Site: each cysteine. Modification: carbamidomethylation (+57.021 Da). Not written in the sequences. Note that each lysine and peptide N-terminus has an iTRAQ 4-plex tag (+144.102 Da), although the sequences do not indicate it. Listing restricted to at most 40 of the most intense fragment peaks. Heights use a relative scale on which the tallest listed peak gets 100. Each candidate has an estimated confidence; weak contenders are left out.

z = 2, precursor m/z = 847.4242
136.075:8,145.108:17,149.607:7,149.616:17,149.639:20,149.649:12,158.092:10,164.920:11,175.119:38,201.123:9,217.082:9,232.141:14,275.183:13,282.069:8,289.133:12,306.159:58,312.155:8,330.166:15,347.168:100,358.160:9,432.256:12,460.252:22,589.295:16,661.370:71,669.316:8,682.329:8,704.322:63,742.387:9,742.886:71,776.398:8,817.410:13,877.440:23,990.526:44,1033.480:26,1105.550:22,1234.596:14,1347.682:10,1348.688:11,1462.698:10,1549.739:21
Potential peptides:
- SDLEDITDLIEMR: 99%
Chemical formula: C68[13C]3H120N17[15N]O27S | Calculated mass: 1692.8362 Da | Intensity explained: 75% | Backbone bonds with an ion: 10 of 12 | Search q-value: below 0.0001 | Residues the ladder does not order: L9-E11
Fragment matches: 145.108 -> cleaved tag, 158.092 -> y(1)-17, 175.119 -> y(1), 217.082 -> internal-TD, 232.141 -> b(1), 289.133 -> y(2)-17, 306.159 -> y(2), 312.155 -> internal-DIT-18, 330.166 -> internal-DIT, 347.168 -> b(2), 358.160 -> internal-DLE, 432.256 -> a(3), 460.252 -> b(3), 589.295 -> b(4), 661.370 -> y(5), 704.322 -> b(5), 776.398 -> y(6), 817.410 -> b(6), 877.440 -> y(7), 990.526 -> y(8), 1033.480 -> b(8), 1105.550 -> y(9), 1234.596 -> y(10), 1347.682 -> y(11), 1348.688 -> y(11) M+1, 1462.698 -> y(12)

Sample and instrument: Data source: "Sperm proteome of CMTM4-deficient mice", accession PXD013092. The sample was obtained from Mus musculus. Sample details: material: sperm; itraq mix: Cmtm4 knockout and wild type. The digestion used trypsin. Source instrument: Q Exactive.